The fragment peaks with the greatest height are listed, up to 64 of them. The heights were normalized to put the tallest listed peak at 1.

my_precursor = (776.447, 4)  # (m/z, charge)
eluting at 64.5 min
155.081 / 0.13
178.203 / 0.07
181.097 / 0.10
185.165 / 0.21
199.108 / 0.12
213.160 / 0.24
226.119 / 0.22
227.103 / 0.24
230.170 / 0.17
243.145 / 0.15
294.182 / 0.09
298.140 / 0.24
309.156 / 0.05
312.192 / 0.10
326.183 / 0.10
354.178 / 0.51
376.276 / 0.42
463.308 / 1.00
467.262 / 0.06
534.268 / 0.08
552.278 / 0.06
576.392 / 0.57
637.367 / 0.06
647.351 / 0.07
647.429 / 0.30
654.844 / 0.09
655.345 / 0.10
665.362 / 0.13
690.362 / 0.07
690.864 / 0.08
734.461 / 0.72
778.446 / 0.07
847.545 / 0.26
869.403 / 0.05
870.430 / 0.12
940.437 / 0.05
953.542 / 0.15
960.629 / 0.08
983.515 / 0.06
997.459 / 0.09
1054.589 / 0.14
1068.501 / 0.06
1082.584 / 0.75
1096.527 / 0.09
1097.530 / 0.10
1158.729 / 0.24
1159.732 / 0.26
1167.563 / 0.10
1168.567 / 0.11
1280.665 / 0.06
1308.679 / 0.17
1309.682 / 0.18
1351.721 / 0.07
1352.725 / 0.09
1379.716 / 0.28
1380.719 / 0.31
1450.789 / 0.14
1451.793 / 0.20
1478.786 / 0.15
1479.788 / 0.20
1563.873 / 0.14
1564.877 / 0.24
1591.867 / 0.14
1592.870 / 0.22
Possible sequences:
* VLVQVREEEPEAVLPGAQPTLISAISK[TMT6plex] (0.99)
Modified residues: a TMT 6/10/11-plex tag on K27
Molecular formula: C136[13C]4H237N34[15N]O43
Calculated monoisotopic mass: 3101.7539 Da
Intensity explained: 85%
Cleavages seen: 15 of 26
Protein match: Fatty acid synthase (Fasn, P19096)
Position in protein: 1845-1871
Neutral mass: 3101.759 Da
Assignments: 155.081 int. PG; 181.097 int. PT-H2O; 185.165 a2; 199.108 int. PT; 213.160 b2; 226.119 int. QP; 227.103 int. EP; 230.170 tag ion; 294.182 int. PTL-H2O; 298.140 int. PEA; 312.192 int. PTL; 354.178 int. PGAQ; 376.276 y1; 463.308 y2; 552.278 int. PGAQPT; 576.392 y3; 647.429 y4; 654.844 b11^2; 655.345 b11^2 13C; 690.362 b12^2; 690.864 b12^2 13C; 734.461 y5; 847.545 y6; 953.542 b8; 960.629 y7; 1054.589 a9; 1082.584 b9; 1158.729 y9; 1159.732 y9 13C; 1308.679 b11; 1309.682 b11 13C; 1351.721 a12; 1352.725 a12 13C; 1379.716 b12; 1380.719 b12 13C; 1450.789 a13; 1451.793 a13 13C; 1478.786 b13; 1479.788 b13 13C; 1563.873 a14; 1564.877 a14 13C; 1591.867 b14; 1592.870 b14 13C

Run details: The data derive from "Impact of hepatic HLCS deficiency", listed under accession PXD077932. This sample is of Mus musculus origin. Proteolytic enzyme: trypsin. Mass spectrometer: Orbitrap Fusion Lumos. Fragmentation method: HCD.